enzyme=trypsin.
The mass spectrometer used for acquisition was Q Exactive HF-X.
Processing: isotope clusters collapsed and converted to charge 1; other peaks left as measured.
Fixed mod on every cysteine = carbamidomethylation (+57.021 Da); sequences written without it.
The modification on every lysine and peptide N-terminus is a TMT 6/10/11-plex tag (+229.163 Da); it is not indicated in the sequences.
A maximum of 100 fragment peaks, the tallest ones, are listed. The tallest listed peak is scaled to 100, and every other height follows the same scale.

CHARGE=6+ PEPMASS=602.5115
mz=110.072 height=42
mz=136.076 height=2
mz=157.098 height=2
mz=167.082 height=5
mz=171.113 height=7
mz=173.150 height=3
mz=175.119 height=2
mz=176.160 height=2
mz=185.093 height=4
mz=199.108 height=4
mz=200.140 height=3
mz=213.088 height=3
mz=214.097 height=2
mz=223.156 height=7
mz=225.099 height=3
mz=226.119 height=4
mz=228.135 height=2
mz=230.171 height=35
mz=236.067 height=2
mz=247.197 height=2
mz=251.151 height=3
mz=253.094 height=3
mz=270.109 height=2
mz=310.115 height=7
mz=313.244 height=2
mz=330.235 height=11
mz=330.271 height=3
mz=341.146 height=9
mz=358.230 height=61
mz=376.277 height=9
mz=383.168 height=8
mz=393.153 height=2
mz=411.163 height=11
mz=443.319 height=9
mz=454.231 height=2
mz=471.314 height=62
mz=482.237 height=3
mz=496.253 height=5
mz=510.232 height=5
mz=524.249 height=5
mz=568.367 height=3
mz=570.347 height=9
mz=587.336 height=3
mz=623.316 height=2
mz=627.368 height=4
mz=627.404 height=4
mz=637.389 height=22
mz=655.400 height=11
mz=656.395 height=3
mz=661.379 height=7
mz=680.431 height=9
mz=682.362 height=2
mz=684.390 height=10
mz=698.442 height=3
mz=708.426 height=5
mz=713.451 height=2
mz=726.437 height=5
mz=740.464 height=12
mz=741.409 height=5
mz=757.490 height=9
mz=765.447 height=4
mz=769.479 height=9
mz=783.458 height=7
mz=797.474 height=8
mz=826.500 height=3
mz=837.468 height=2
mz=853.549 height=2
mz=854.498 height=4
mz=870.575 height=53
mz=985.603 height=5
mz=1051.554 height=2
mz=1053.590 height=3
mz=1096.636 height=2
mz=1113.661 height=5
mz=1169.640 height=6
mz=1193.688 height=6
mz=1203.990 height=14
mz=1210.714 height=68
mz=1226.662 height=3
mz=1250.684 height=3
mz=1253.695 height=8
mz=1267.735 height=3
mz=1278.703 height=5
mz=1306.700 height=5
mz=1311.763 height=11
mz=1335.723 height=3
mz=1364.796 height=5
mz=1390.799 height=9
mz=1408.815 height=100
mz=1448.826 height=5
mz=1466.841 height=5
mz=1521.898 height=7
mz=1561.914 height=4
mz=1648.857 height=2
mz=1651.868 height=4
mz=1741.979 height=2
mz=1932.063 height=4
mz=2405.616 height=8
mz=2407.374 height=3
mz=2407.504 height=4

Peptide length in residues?
27 amino acid residues.

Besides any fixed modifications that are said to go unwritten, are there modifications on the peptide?
None.

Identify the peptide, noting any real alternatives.
QLPSAGPDKNLVTGDHIPTPQDLPQRK (confidence 99%)

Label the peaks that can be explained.
H immonium (110.072), int. PS-CO (157.098), int. PS-H2O (167.082), int. PT-CO (171.113), int. PS (185.093), int. PT (199.108), int. NL-CO (200.140), int. PD (213.088), int. HI-CO (223.156), int. DH-CO (225.099), int. PQ (226.119), int. NL (228.135), intact tag (230.171), int. HI (251.151), int. DH (253.094), int. GPD (270.109), int. GDH (310.115), a1+ (330.235), int. PQD (341.146), b1+ (358.230), y1+ (376.277), int. TGDH (411.163), a2+ (443.319), int. PQDL (454.231), b2+ (471.314), b3+ (568.367), int. PDK (570.347), int. DKN (587.336), int. GPDK (627.368), a4+ (627.404), b4-H2O+ (637.389), b4+ (655.400), b4+ isotope (656.395), int. PDKN (684.390), a5+ (698.442), b5-H2O+ (708.426), b5+ (726.437), y4-NH3+ (740.464), y4+ (757.490), b6-H2O+ (765.447), b6+ (783.458), int. PDKNL (797.474), y5-NH3+ (853.549), y5+ (870.575), y6+ (985.603), y7-NH3+ (1096.636), y7+ (1113.661), y8-NH3+ (1193.688), y8+ (1210.714), y9+ (1311.763), y10-H2O+ (1390.799), y10+ (1408.815), b10-H2O+ (1448.826), b10+ (1466.841), y11+ (1521.898), b11-H2O+ (1561.914), y15+ (1932.063)